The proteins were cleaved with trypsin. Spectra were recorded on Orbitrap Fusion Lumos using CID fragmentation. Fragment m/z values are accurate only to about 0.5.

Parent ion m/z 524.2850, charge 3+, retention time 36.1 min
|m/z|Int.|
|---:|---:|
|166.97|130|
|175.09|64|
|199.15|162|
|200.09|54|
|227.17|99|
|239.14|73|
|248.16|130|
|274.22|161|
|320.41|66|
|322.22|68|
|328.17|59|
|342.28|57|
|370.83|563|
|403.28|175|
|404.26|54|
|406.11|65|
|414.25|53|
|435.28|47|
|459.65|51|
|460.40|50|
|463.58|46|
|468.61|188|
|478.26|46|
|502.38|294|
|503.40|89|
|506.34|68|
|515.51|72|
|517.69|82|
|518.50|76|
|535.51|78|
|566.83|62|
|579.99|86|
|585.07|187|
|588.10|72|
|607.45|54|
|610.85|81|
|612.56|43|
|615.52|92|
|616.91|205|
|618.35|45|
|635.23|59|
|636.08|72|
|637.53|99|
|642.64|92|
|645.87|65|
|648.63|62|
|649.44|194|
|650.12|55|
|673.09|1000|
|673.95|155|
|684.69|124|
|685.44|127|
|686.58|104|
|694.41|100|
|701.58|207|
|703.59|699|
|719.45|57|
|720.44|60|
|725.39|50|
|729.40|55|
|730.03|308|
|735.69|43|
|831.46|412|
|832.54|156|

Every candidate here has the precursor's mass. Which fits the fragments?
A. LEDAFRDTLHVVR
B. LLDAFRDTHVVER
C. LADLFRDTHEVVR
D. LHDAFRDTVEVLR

Answer: B (LLDAFRDTHVVER).

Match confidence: confident
Explained peaks: y(1) at 175.09, y(3) at 403.28, y(4) at 502.38, y(6)++ at 370.83, y(8)++ at 506.34, y(9)++ at 579.99, y(10)++ at 615.52, y(11)++ at 673.09, y(12)++ at 729.40, b(2) at 227.17, b(3) at 342.28, b(7) at 831.46, b(9)++ at 535.51, b(10)++ at 585.07, a(2) at 199.15, y(3) 13C at 404.26, y(4) 13C at 503.40, b(7) 13C at 832.54